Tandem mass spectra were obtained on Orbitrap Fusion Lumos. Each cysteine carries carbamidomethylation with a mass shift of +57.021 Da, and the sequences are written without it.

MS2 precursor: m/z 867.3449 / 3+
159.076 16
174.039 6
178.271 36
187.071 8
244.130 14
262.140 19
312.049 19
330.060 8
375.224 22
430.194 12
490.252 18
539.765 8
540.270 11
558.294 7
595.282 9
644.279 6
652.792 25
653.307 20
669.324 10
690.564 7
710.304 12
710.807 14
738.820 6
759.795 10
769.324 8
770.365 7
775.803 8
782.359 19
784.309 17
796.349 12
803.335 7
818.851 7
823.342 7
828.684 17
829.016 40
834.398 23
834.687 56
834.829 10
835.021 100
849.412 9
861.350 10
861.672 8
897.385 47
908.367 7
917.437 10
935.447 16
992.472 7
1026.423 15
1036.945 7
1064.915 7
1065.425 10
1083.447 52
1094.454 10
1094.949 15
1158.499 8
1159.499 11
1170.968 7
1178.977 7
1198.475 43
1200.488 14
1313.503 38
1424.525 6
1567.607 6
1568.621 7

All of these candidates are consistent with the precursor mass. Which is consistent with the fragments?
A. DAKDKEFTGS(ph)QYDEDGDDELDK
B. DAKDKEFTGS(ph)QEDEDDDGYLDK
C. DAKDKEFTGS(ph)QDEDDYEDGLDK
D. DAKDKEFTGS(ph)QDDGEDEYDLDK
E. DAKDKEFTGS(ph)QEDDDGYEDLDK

D, sequence DAKDKEFTGS(ph)QDDGEDEYDLDK.

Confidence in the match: 98%
Matched peaks: 159.076 (a2); 187.071 (b2); 244.130 (y2-H2O); 262.140 (y2); 375.224 (y3); 430.194 (b4); 490.252 (y4); 558.294 (b5); 595.282 (b11-H3PO4^2+); 652.792 (b12-H3PO4^2+); 653.307 (y5); 669.324 (b6-H2O); 710.304 (b13-H3PO4^2+); 710.807 (b13-H3PO4^2+ iso1); 738.820 (b14-H3PO4^2+); 782.359 (y6); 784.309 (y14-H3PO4^2+); 803.335 (b15-H3PO4^2+); 834.398 (b7); 834.687 (prec-H3PO4^3+); 834.829 (y15-H3PO4^2+); 835.021 (prec-H3PO4^3+ iso1); 861.350 (prec-H2O^3+); 861.672 (prec-NH3^3+); 897.385 (y7); 908.367 (y16-H3PO4^2+); 917.437 (b8-H2O); 935.447 (b8); 992.472 (b9); 1026.423 (y8); 1036.945 (y18-H3PO4^2+); 1083.447 (y9); 1094.454 (y19-H3PO4^2+); 1094.949 (y19-H3PO4^2+ iso1); 1158.499 (y20-H3PO4^2+); 1198.475 (y10); 1313.503 (y11); 1424.525 (y12-NH3); 1567.607 (y14-H3PO4); 1568.621 (y14-H3PO4 iso1)